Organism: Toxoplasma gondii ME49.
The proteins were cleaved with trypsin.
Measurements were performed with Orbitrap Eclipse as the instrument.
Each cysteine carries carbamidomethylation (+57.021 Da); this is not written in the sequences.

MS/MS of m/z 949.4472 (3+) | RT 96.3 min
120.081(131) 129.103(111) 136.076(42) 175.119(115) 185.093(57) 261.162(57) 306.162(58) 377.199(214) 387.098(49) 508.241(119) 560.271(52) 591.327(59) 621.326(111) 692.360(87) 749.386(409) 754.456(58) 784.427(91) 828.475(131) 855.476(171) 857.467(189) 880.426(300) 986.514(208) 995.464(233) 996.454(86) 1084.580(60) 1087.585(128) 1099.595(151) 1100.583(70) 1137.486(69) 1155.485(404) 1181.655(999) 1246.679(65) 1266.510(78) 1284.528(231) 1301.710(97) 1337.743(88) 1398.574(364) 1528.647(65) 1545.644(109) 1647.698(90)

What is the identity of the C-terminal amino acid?
It is arginine (R).

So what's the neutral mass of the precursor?
A neutral mass of 2845.320 Da follows from (m/z − 1.00728) × 3.

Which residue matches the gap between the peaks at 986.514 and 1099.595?
With a residue mass of 113.084, leucine or isoleucine (L/I) matches the gap of 113.081.

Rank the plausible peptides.
LKGAQNTAAMLTTFNECDMGALMAMR
Estimated confidence: 99%

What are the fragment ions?
y7	749.386
y10	1155.485
y12	1398.574
y8	880.426
y9	995.464
y11	1284.528
y3	377.199
b10	986.514
b9	855.476
b11	1099.595
immonium F	120.081
y4	508.241
y1	175.119
y5	621.326
y13	1545.644
b13	1301.710
y6	692.360
y11-H2O	1266.510
y10-H2O	1137.486
y2	306.162

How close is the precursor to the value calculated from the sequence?
Against the calculated m/z of 949.4424, the error is +5.1 ppm.

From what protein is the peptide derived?
dihydrolipoyllysine-residue succinyltransferase (TGME49_219550, A0A125YJF1), residues 257 to 282.